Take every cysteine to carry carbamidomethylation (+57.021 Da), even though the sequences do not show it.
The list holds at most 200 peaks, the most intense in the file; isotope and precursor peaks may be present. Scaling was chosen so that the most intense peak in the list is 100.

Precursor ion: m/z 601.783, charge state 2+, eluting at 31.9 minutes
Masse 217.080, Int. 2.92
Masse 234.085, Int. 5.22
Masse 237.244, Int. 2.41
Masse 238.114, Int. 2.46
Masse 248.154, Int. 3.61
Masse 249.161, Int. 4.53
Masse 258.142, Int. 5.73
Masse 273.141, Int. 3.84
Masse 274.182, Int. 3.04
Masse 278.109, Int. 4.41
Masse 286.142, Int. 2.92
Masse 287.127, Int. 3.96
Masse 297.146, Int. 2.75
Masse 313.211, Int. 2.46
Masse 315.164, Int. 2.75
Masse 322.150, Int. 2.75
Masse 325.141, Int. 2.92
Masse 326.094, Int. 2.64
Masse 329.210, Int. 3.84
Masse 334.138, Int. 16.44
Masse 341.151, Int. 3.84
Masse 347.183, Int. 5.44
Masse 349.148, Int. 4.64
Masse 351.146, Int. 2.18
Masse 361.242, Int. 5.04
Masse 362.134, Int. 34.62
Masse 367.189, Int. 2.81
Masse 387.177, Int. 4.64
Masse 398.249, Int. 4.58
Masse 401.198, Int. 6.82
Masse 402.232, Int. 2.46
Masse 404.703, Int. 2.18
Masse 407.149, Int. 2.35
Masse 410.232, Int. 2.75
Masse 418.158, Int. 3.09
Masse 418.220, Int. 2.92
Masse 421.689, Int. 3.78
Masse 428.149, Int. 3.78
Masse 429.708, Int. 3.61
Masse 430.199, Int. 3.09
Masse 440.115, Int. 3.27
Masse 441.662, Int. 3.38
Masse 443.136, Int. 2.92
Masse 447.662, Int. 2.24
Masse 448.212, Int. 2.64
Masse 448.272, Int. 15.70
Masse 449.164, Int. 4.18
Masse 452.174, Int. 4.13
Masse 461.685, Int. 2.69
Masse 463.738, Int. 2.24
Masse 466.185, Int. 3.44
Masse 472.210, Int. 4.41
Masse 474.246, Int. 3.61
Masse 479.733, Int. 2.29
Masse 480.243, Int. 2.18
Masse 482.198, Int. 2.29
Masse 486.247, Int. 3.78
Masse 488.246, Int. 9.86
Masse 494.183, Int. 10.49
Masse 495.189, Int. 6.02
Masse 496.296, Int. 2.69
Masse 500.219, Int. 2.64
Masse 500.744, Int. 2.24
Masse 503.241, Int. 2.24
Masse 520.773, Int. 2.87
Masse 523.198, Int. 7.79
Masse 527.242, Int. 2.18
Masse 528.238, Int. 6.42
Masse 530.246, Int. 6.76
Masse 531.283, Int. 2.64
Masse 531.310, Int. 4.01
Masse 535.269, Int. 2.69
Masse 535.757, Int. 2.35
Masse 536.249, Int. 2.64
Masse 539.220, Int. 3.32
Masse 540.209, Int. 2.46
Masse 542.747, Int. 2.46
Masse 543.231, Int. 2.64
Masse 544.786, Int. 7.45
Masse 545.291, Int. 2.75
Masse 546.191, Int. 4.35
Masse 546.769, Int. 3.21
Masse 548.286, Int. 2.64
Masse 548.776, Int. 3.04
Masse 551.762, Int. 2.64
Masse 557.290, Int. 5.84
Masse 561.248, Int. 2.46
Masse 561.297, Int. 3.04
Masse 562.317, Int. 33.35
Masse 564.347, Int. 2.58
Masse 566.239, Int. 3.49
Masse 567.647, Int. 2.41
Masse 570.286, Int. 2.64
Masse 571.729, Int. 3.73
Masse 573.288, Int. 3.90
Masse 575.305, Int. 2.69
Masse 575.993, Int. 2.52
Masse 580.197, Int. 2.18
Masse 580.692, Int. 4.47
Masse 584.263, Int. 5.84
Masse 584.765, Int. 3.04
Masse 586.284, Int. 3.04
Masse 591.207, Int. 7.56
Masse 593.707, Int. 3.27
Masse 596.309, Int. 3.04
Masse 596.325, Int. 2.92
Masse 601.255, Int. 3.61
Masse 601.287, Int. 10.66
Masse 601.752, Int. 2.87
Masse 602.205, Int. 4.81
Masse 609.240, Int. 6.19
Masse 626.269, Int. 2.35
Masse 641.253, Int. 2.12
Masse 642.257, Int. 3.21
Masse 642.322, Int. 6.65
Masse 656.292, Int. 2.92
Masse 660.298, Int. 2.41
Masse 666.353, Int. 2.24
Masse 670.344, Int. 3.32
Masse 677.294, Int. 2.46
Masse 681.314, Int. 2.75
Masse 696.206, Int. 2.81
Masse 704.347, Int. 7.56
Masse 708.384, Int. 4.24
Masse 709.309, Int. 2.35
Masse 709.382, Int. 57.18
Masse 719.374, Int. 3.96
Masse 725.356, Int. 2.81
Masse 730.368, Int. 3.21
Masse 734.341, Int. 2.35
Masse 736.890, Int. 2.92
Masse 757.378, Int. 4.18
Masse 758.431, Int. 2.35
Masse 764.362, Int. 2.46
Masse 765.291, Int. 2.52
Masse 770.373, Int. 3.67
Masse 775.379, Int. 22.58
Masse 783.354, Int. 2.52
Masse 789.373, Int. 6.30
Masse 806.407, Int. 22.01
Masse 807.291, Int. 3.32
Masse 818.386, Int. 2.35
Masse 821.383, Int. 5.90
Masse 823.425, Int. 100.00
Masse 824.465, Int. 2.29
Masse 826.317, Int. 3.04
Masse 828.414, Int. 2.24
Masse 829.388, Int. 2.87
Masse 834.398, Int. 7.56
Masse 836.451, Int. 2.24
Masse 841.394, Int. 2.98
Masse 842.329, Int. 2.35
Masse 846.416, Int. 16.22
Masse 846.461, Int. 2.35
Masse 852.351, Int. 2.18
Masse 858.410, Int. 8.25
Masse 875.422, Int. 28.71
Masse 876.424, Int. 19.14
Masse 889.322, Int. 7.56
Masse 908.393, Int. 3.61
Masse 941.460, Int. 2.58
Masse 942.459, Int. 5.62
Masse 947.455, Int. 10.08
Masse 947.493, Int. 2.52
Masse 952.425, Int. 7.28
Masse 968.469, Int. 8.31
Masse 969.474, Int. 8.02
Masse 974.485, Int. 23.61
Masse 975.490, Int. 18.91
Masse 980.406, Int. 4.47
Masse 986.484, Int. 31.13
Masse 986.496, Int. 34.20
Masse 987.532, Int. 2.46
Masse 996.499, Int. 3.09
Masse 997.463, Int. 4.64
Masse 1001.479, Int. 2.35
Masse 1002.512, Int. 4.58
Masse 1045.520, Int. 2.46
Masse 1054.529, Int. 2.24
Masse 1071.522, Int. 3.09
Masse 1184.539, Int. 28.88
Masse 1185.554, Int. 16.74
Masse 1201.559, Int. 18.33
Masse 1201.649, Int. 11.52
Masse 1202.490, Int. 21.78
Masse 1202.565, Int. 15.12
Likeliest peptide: DTYNFNSITK
Est. probability: 99%
Modifications: none; Molecular formula: C53H79N13O19; Calculated mass: 1201.5615 Da; Backbone bonds with an ion: 6 of 9; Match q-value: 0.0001; Order taken from the database: D1-T2, I8-K10
Identified fragments: y3 +ITK 361.242; y4 +S 448.272; y5 +N 562.317; y6 +F 709.382; y7 +N 823.425; y8 +Y 986.496; b2 +DT 217.080; b4 +YN 494.183; b5 +F 641.253; b7 +NS 842.329; y7-NH3 806.407; y8-H2O 968.469; y9-H2O^2+ 535.269; y9-NH3^2+ 535.757; b3-H2O 362.134; p 1202.565; int(NSI) 315.164; int(FNS) 349.148; int(YNFN) 539.220; b4 isotope 495.189; y8-H2O isotope 969.474

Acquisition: Proteins were subjected to digestion with trypsin.